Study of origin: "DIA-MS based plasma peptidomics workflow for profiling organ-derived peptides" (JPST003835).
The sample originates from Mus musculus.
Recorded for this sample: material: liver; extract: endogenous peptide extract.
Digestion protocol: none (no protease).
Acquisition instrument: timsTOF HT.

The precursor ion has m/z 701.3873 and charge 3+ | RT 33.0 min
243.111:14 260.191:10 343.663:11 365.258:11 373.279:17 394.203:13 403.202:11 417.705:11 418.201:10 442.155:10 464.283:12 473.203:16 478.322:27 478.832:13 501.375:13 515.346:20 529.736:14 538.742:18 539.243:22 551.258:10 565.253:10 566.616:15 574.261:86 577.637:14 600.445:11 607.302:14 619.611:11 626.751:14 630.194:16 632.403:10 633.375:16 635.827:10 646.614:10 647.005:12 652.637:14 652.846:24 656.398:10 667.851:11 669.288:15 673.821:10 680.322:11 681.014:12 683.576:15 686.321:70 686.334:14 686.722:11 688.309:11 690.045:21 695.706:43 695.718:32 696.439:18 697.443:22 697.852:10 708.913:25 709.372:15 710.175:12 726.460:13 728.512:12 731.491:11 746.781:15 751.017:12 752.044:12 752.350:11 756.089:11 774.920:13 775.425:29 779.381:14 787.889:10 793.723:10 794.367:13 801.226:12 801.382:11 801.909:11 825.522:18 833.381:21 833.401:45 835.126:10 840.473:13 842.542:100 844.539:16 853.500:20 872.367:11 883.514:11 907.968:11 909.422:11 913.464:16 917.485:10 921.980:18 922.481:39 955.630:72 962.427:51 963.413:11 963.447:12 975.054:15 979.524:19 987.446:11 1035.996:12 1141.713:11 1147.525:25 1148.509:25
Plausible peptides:
* RASQQDFENALNQVKLLK (near certain, 99%)
Molecular formula: C91H152N28O29; Mass error: +5.7 ppm; Explained intensity: 43%; Bond coverage: 11 of 17; Protein match: Enoyl-CoA delta isomerase 2 (Eci2, Q9WUR2); Position in protein: 35-52; Order not fixed by the main ion series: R1-D6, L17-K18
Ions assigned:
* 373.279 = y3
* 501.375 = y4
* 600.445 = y5
* 728.512 = y6
* 842.542 = y7
* 955.630 = y8
* 478.322 = y8 2+
* 708.913 = y12 2+
* 686.321 = b6
* 343.663 = b6 2+
* 833.381 = b7
* 962.427 = b8
* 538.742 = b9 2+
* 1147.525 = b10
* 574.261 = b10 2+
* 801.382 = b14 2+
* 921.980 = b16 2+
* 825.522 = y7-NH3
* 669.288 = b6-NH3
* 473.203 = b8-NH3 2+
* 529.736 = b9-H2O 2+
* 565.253 = b10-H2O 2+
* 913.464 = b16-NH3 2+
* 695.706 = precursor-NH3 3+
* 539.243 = b9 2+ isotope
* 922.481 = b16 2+ isotope